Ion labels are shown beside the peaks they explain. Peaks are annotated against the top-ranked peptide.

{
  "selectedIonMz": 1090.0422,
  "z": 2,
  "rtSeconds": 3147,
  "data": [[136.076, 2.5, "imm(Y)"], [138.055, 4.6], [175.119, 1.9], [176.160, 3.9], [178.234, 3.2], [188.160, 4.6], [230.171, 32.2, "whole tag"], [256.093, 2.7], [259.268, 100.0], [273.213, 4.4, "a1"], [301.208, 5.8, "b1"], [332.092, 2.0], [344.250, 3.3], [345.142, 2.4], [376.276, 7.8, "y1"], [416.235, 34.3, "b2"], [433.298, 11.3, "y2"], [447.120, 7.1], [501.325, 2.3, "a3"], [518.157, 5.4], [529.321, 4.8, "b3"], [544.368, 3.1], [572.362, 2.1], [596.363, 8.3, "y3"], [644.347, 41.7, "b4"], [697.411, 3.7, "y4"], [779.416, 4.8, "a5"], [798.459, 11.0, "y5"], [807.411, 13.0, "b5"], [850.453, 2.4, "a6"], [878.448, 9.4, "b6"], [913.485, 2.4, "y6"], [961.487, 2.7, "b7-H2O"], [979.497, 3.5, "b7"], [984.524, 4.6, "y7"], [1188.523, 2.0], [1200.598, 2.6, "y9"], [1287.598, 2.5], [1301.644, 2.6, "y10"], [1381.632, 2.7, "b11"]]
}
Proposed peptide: [TMT6plex]-ADIDYATSEADTTYGK[TMT6plex] (prob. 0.99)
PTMs: a TMT 6/10/11-plex tag on the N-terminus and a TMT 6/10/11-plex tag on K16
Share of listed intensity explained: 59%
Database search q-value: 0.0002
Protein: Small ribosomal subunit protein uS3 (rpsC, P21465)
Position in protein: 179-194
Taxon: Bacillus subtilis
Order not shown by the fragments: S8-E9

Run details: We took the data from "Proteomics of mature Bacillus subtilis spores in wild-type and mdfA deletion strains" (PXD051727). The biological material was derived from Bacillus subtilis PY79. The proteins were cleaved with trypsin. Data acquired on Orbitrap Fusion.